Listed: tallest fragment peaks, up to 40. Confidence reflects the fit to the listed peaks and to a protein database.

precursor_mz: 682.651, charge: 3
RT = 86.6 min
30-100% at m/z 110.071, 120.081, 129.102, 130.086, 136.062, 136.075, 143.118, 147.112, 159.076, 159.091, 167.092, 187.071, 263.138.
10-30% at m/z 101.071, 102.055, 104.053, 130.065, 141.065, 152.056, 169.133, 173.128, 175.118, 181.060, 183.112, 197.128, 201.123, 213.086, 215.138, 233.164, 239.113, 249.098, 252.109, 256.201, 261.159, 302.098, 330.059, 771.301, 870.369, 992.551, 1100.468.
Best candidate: DADFAH(+57.02)GVISETHEFWK
Conf.: speculative, 35%
Precursor neutral mass: 2044.931 Da
Peak labels: 102.06 is imm E, 110.07 is imm H, 120.08 is imm F, 129.10 is y1-H2O, 130.09 is y1-NH3, 147.11 is y1, 159.08 is a2, 159.09 is imm W, 173.13 is int(IS-CO), 183.11 is int(IS-H2O), 187.07 is b2, 201.12 is int(IS), 239.11 is int(TH), 252.11 is int(H(+57.02)G), 302.10 is b3, 771.30 is b7, 870.37 is b8

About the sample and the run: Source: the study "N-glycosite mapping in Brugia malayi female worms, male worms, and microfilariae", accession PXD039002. The sample was sourced from Brugia malayi. Sample details: material: microfilariae; time: microfilariae; treatment: PNGase F deglycosylation in 18O water; extract: total tryptic peptides (no enrichment). enzyme=trypsin. The measurements used Q Exactive as the mass spectrometer and HCD for fragmentation.